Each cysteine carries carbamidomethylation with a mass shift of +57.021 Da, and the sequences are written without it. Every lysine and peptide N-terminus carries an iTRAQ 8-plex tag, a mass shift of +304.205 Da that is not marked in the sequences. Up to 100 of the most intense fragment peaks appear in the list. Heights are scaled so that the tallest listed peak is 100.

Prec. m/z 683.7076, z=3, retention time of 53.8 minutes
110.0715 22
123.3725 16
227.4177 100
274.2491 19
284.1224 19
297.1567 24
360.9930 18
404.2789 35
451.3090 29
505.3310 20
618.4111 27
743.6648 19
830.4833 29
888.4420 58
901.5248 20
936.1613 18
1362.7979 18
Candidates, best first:
1. VTLPDAFLPAQVCSAR: 0.90
PTMs: only the fixed ones; Calculated mass: 2048.1032 Da; Backbone bonds with an ion: 6 of 15; Protein's organism: Capra hircus; Measured neutral mass: 2048.101 Da; Stretches of unproven order: P4-D5, F7-L8, P9-R16
What each peak is: 888.4420 (y8) | 404.2789 (b1 +V) | 505.3310 (b2 +T) | 618.4111 (b3 +L) | 830.4833 (b5 +PD) | 901.5248 (b6 +A) | 284.1224 (PDA internal) | 297.1567 (PAQ internal)

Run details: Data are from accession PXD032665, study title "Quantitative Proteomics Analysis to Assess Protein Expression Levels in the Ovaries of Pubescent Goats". Sample organism: Capra hircus. Recorded for this sample: strain: Anhui white goat; material: ovary; itraq mix: prepubertal and pubertal ovaries. The proteins were cleaved with trypsin. Analysis was carried out on Q Exactive HF.